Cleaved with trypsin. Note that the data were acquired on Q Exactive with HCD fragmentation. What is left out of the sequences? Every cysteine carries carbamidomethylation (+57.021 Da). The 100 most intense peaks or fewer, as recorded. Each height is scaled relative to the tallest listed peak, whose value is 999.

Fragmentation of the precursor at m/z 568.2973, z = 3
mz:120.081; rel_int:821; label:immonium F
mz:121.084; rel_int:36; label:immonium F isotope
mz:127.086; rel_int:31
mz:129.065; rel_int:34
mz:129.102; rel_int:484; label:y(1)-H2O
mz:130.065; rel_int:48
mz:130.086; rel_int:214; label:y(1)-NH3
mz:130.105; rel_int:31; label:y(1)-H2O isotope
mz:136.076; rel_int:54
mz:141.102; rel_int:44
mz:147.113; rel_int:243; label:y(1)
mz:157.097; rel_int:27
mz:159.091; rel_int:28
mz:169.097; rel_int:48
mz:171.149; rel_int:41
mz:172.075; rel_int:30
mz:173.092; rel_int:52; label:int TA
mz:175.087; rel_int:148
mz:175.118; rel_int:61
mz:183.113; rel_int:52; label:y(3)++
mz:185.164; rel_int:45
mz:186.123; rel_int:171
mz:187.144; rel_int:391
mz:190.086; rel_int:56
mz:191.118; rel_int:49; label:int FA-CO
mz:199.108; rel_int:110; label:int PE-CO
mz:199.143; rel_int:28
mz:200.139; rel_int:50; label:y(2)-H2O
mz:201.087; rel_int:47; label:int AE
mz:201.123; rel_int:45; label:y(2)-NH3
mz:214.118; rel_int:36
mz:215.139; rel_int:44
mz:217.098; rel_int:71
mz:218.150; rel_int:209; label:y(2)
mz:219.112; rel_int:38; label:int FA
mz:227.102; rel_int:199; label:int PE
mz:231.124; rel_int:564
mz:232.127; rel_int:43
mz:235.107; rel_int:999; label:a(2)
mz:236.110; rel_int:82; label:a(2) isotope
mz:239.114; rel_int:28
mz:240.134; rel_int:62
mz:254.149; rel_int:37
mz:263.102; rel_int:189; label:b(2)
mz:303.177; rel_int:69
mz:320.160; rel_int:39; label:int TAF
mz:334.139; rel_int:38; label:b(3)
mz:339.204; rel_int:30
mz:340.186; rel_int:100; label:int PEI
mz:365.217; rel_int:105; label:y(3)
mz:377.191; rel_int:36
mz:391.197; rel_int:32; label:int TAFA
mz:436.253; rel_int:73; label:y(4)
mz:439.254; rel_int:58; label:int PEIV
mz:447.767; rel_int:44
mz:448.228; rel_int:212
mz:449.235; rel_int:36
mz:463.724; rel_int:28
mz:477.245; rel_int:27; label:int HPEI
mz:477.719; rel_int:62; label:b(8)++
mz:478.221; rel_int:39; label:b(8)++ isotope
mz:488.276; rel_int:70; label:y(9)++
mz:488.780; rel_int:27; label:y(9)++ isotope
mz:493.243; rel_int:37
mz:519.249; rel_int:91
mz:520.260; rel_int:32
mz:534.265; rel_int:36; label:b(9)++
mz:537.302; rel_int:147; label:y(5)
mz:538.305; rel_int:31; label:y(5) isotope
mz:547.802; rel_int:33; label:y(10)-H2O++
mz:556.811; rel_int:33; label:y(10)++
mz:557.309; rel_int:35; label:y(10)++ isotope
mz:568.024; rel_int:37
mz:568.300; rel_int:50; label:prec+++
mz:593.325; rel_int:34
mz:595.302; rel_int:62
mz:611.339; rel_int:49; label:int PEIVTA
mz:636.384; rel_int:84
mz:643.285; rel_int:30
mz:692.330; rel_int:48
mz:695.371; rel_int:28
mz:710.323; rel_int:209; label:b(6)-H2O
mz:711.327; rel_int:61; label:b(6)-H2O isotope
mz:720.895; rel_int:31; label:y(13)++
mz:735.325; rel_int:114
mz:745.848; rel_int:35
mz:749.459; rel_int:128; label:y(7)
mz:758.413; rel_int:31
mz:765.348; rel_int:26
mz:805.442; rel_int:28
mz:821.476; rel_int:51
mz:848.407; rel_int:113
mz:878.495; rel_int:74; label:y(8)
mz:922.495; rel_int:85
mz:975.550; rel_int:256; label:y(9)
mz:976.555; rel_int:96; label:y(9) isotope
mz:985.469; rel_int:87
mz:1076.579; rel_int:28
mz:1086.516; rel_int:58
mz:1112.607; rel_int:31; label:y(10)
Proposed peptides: {"DFAEKHPEIVTAFAK": "99%"}
Modified residues: none; Theoretical neutral mass: 1701.8726 Da; Explained intensity: 61%; Bond coverage: 12 of 14; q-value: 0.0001; Order not fixed by the main ion series: D1-F2, E4-K5